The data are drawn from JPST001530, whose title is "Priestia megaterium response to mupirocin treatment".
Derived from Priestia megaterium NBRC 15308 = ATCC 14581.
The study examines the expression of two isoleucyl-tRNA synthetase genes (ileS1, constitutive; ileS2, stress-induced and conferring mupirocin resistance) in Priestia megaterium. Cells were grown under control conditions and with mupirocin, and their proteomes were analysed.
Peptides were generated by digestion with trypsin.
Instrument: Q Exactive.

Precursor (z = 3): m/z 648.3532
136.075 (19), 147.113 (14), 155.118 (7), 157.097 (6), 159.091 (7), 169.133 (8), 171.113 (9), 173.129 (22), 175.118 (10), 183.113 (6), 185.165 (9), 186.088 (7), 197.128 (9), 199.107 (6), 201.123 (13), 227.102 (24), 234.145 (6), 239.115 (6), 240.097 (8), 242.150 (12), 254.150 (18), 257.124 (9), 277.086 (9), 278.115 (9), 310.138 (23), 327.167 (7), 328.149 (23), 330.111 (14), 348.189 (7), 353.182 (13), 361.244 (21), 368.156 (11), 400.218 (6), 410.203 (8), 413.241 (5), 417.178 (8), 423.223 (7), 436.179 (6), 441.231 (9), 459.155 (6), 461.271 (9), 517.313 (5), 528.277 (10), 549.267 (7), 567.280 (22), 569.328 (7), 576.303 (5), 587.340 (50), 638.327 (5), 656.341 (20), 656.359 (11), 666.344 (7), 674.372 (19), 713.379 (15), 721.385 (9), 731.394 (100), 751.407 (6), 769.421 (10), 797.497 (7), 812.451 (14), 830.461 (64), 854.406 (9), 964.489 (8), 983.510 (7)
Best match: ASLQQQLGSSIVGSPETIK, confident, 99%
Calculated mass: 1942.0371 Da; Precursor mass error: +0.3 ppm; Explained intensity: 64%; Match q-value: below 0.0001; Protein match: Luciferase oxidoreductase, group 1 family protein (BG04_5101, A0A0B6AQ04); Species: Priestia megaterium
Peak labels: y1 (147.113), internal-VG (157.097), internal-LG (171.113), internal-SL-CO (173.129), internal-SL-H2O (183.113), internal-PE-CO (199.107), internal-SL (201.123), internal-PE (227.102), internal-LQ (242.150), b3-H2O (254.150), internal-QQ (257.124), internal-PET-H2O (310.138), internal-PET (328.149), y3 (361.244), b4 (400.218), b5 (528.277), y5-H2O (569.328), y5 (587.340), b6-H2O (638.327), b6 (656.341), y6-H2O (656.359), y6 (674.372), y7-H2O (713.379), y7 (731.394), b7-H2O (751.407), b7 (769.421), y8-H2O (812.451), y8 (830.461)